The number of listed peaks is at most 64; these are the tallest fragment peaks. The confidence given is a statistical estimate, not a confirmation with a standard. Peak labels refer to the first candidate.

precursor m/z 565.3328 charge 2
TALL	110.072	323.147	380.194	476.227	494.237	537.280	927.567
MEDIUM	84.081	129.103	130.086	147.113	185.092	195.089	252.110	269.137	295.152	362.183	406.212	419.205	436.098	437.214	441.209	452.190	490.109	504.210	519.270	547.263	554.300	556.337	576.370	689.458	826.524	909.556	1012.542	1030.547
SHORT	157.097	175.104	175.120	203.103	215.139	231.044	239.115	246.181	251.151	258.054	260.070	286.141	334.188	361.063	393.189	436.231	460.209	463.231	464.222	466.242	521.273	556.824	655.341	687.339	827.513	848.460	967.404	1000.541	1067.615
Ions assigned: 147.11: y1, 246.18: y2, 576.37: y5, 689.46: y6, 826.52: y7, 927.57: y8, 203.10: b2, 441.21: b4, 554.30: b5, 655.34: b6, 129.10: y1-H2O, 130.09: y1-NH3, 909.56: y8-H2O, 185.09: b2-H2O, 286.14: b3-H2O, 175.10: a2, 556.34: precursor-H2O++, 556.82: precursor-NH3++, 84.08: imm K-NH3, 110.07: imm H
Match: TTTHITKTVK (0.99)
Modified residues: none
Precursor error: +0.7 ppm
Matched intensity: 31%
Bonds covered: 7 of 9
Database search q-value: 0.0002
Precursor neutral mass: 1128.651 Da

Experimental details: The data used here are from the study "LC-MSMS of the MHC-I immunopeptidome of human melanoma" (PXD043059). The biological material was derived from Homo sapiens. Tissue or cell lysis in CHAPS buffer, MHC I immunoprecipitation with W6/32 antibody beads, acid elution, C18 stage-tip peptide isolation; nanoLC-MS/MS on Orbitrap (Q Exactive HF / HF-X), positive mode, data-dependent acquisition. Digestion: none; peptides measured without protease treatment.